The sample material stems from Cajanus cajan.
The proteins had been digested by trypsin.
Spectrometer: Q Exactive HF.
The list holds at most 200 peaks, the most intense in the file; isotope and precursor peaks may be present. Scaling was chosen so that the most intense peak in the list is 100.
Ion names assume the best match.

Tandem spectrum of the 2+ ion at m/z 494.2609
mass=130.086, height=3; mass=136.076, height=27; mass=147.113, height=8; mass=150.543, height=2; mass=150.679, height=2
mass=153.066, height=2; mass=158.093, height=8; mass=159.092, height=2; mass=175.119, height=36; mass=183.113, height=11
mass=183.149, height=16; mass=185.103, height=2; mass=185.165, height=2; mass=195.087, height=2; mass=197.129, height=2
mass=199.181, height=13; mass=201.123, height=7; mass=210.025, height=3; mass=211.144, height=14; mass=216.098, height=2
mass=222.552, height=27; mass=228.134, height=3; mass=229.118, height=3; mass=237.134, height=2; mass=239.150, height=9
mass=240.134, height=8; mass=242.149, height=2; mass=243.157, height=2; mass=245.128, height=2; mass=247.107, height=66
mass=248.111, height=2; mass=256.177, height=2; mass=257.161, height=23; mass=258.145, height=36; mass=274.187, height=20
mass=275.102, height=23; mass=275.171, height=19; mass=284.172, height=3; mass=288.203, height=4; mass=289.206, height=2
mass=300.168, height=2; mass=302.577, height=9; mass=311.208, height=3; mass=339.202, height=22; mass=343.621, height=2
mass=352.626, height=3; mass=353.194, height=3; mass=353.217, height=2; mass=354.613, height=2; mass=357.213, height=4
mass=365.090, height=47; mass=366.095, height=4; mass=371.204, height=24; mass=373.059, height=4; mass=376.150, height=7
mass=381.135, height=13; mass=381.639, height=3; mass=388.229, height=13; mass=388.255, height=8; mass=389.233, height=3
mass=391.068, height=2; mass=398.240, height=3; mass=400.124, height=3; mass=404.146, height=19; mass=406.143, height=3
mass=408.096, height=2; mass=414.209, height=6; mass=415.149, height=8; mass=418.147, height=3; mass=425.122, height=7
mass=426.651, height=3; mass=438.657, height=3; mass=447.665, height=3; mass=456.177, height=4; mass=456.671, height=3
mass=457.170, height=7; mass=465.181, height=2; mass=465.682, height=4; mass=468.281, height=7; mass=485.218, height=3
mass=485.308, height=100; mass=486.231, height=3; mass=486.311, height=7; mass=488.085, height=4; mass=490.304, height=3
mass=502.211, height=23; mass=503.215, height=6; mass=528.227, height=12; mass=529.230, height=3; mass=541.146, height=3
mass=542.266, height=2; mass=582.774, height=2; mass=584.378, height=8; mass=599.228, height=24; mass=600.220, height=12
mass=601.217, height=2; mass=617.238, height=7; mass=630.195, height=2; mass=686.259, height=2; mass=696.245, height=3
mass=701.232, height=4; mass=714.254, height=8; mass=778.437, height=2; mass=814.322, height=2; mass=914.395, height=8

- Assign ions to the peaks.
  * 147.113 = y1 +K
* 275.171 = y2 +Q
* 388.255 = y3 +L
* 485.308 = y4 +P
* 243.157 = y4²⁺
* 584.378 = y5 +V
* 357.213 = y6²⁺ +E
* 275.102 = b2 +(pyro)-QY
* 404.146 = b3 +E
* 130.086 = y1-NH3
* 257.161 = y2-H2O
* 258.145 = y2-NH3
* 468.281 = y4-NH3
* 247.107 = a2
* 376.150 = a3
* 339.202 = int. PLQ
* 136.076 = Y immonium
* 248.111 = a2+i
* 486.311 = y4+i

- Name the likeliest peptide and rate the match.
  (pyro)-QYEVPLQK
Certainty: near certain, 99%
Could also be: nothing close

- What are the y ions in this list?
  y1, y2, y3, y4, y5 and y6.